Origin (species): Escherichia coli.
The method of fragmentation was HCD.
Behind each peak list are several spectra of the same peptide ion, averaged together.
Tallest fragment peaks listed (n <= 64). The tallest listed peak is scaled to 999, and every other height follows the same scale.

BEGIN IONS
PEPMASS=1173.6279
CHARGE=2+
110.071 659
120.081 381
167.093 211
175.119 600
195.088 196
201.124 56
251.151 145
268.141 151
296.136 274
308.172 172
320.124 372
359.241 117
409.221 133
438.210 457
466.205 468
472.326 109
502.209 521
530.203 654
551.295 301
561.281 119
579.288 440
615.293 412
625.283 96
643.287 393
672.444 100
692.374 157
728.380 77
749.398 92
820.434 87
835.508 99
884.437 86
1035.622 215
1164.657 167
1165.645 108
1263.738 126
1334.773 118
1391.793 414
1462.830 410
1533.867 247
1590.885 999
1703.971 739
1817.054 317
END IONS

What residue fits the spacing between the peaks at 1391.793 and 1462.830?
The distance between the peaks is 71.037, which fits the residue mass of alanine (A), 71.037.

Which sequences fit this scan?
SM[Oxidation]TGHLLGAAGAVESIYSILALR 0.99

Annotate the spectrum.
y1 at 175.119, y3 at 359.241, y4 at 472.326, y6 at 672.444, y7 at 835.508, y9 at 1035.622, y10 at 1164.657, y11 at 1263.738, y12 at 1334.773, y13 at 1391.793, y14 at 1462.830, y15 at 1533.867, y16 at 1590.885, y17 at 1703.971, y18 at 1817.054, b5 at 530.203, b6 at 643.287, b9 at 884.437, b5-CH4SO at 466.205, b6-CH4SO at 579.288, b6-H2O at 625.283, b7-CH4SO at 692.374, b8-CH4SO at 749.398, b9-CH4SO at 820.434, a5 at 502.209, a6 at 615.293, GH-CO internal at 167.093, GH internal at 195.088, SI internal at 201.124, HL internal at 251.151, TGH internal at 296.136, GHL internal at 308.172, TGHL internal at 409.221, Imm-H at 110.071, y10 13C at 1165.645